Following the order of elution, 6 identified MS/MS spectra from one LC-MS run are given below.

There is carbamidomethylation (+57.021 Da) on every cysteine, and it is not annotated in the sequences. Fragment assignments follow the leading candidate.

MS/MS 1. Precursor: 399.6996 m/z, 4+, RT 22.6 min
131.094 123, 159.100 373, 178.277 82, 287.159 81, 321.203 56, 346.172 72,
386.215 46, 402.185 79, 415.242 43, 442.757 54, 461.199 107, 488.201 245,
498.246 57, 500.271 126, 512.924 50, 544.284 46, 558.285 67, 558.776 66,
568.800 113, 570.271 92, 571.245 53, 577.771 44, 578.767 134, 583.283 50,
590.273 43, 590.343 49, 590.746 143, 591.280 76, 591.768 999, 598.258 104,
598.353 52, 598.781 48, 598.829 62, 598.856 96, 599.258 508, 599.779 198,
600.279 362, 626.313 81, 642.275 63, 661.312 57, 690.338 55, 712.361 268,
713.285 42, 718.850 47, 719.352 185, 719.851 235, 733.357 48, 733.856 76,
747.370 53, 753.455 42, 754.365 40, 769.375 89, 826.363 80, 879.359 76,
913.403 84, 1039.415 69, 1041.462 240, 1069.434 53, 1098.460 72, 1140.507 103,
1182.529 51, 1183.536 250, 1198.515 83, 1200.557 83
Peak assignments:
z1	159.100
z7++	386.215
z8++	442.757
z9++	500.271
z10++	568.800
z11++	626.313
z14+++	498.246
c4	346.172
c5	461.199
c6	598.258
c7	713.285
c8	826.363
c11++	583.283
c14++	719.851
Sequence: SGPSDHDLKPNATTR
Confidence: firm
Organism: Mus musculus

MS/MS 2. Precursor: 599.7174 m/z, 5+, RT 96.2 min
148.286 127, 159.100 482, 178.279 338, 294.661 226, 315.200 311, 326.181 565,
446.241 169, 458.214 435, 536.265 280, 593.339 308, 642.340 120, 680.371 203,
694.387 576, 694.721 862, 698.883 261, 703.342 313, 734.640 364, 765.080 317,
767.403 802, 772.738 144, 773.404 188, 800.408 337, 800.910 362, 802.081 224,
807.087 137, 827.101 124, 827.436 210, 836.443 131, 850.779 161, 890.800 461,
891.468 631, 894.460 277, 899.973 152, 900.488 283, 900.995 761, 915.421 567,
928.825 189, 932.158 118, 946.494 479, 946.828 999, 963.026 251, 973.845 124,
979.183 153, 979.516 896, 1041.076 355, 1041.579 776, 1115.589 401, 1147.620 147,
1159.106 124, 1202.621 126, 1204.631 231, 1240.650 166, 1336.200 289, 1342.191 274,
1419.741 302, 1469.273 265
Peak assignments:
z1	159.100
z2	315.200
z3	446.241
z5++	294.661
z6	703.342
z8	915.421
z8++	458.214
z9++	536.265
z11++	642.340
z12++	698.883
z21+++	772.738
z25+++	890.800
c3	326.181
c6	593.339
c7	680.371
c8	767.403
c19++	963.026
c20++	1041.076
c20+++	694.387
c22+++	765.080
c23++	1204.631
c24+++	827.101
c25+++	850.779
c26+++	894.460
c27+++	946.494
c20+++ isotope	694.721
c24+++ isotope	827.436
c27+++ isotope	946.828
c20++ isotope	1041.579
Sequence: NPPGPISSEPASPLHTIVIRDPDAAMRR
Confidence: firm
Organism: Mus musculus

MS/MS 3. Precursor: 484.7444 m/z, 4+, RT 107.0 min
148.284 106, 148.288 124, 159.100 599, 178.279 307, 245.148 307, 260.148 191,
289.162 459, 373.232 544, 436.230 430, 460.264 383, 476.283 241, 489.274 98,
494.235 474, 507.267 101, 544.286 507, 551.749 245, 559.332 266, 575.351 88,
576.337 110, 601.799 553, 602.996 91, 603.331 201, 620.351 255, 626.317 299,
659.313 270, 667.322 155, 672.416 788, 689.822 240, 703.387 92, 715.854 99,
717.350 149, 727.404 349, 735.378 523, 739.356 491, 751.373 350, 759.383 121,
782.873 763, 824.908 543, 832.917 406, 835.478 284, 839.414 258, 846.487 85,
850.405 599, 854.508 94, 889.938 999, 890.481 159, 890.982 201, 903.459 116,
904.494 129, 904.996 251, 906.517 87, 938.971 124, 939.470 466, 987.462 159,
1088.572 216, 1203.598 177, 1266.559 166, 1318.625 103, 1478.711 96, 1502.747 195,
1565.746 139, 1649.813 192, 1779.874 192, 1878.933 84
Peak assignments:
y4	476.283
y5	575.351
z1	159.100
z2	260.148
z3	373.232
z4	460.264
z5	559.332
z6	672.416
z7	835.478
z9++	544.286
z10++	601.799
z11++	659.313
z12++	715.854
z13++	751.373
z14++	824.908
c2	289.162
c3	436.230
c4	507.267
c5	620.351
c6	735.378
c7	850.405
c8	987.462
c8++	494.235
c9++	551.749
c11++	689.822
c12++	739.356
c13++	782.873
c14++	839.414
c15++	889.938
z9+H	1088.572
z10+H	1203.598
z11+H	1318.625
z13+H	1502.747
z14+H	1649.813
Sequence: DRFAIDDHDYLVSLTR
Confidence: firm
Organism: Mus musculus

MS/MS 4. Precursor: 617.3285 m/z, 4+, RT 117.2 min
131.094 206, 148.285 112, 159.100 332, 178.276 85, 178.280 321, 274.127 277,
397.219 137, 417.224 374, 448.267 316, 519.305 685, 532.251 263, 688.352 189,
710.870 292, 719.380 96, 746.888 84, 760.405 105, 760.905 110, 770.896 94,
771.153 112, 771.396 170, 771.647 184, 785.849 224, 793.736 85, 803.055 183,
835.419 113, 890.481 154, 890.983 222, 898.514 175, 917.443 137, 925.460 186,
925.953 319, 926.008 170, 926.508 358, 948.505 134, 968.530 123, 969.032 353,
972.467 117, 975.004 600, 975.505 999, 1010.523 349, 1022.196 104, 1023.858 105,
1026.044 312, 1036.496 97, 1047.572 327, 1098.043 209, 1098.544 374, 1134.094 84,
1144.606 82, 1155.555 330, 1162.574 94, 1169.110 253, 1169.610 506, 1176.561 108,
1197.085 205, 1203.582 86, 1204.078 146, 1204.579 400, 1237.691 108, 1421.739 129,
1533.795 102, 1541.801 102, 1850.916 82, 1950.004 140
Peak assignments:
z1	131.094
z4	448.267
z5	519.305
z14++	710.870
z15++	760.405
z17++	890.481
z18++	968.530
z19++	1026.044
c3	417.224
c4	532.251
c5	688.352
c6	835.419
c7	948.505
c8	1047.572
c12++	746.888
c17++	975.004
c18++	1010.523
c21++	1169.110
z14+H	1421.739
z15++ isotope	760.905
z17++ isotope	890.983
c17++ isotope	975.505
c21++ isotope	1169.610
Sequence: YVHDRFLVGPYQNTIGAAFVAK
Confidence: good
Organism: Mus musculus

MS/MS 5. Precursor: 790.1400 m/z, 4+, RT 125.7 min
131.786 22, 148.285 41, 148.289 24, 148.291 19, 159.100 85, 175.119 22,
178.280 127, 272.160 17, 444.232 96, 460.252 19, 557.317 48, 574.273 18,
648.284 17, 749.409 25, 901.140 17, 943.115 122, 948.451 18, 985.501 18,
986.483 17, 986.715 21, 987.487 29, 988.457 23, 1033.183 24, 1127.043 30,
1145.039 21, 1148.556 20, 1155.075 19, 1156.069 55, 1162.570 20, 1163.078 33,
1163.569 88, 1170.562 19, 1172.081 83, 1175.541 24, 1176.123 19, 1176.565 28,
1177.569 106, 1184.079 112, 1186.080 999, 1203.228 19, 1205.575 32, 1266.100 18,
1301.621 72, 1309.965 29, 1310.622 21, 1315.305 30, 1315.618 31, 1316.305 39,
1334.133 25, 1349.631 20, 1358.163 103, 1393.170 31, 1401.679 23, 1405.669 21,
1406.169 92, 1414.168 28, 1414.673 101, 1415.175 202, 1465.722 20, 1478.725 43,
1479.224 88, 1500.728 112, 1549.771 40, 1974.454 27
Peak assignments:
y1	175.119
y4	460.252
z1	159.100
z4	444.232
z5	557.317
z9	985.501
z22++	1205.575
c5	749.409
c11	1401.679
c19++	1145.039
c21++	1266.100
c22++	1301.621
c23++	1358.163
c26++	1500.728
Sequence: WEFIRDGETIHQQLAQM(+15.99)GDLEAIDVAR
Confidence: good
Organism: Mus musculus

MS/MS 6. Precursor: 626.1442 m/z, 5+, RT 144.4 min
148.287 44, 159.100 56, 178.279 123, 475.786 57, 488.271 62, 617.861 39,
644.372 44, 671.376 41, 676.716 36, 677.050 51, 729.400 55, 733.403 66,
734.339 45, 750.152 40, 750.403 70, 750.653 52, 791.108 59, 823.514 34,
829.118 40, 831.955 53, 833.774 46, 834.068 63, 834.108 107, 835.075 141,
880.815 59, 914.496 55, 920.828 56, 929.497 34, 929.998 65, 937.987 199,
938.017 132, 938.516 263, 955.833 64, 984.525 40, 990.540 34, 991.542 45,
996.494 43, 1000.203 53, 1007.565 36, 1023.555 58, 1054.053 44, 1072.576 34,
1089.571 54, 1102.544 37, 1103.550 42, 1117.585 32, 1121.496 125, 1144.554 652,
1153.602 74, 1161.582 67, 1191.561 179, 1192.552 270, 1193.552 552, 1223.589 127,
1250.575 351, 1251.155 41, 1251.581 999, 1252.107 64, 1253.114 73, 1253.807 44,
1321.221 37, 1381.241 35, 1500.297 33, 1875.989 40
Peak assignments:
z1	159.100
z8++	475.786
z11++	617.861
z15++	831.955
z18+++	671.376
z23+++	880.815
c4	488.271
c5	644.372
c12++	733.403
c18++	1054.053
c19++	1089.571
c20++	1153.602
c26+++	990.540
z7+H	823.514
Sequence: LDLERETIELVHTEPTNVAQLPSRIPR
Confidence: good
Organism: Mus musculus

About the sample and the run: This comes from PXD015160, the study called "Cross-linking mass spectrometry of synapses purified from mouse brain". The biological material was derived from Mus musculus. Protease for the digest: trypsin. Data were collected with ETD fragmentation on LTQ Orbitrap.